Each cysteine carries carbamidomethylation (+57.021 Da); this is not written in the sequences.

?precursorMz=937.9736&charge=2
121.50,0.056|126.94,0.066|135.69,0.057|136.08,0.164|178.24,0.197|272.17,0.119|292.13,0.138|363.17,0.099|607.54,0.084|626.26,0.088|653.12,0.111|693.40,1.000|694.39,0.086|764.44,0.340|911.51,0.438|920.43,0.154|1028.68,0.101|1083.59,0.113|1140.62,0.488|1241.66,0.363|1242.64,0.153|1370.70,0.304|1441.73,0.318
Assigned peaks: 136.08 is immonium Y; 272.17 is y2; 292.13 is internal YQ; 693.40 is y6; 764.44 is y7; 911.51 is y8; 1083.59 is y10; 1140.62 is y11; 1241.66 is y12; 1370.70 is y13; 1441.73 is y14
Candidates:
- AAYQAETGTAFAPPVQPR, 0.99
Modified residues: none
Formula: C84H127N23O26
Precursor error: +0.2 ppm
Intensity explained: 75%
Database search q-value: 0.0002
Protein: Bifunctional glutamate/proline--tRNA ligase (LOC113498448, A0A7E5W0U1)
Position in protein: 1143-1160
Neutral mass: 1873.933 Da
Residues whose order the peaks leave open: A1-Q4, T9-A10, P13-Q16, P17-R18

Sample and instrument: Organisms in this study: Spodoptera frugiperda and Trichoplusia ni. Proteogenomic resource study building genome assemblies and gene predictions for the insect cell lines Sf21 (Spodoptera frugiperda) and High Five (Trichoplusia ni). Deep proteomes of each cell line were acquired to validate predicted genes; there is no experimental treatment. Digestion of the proteins employed trypsin. The software merged each recognised isotope cluster into one peak at charge 1.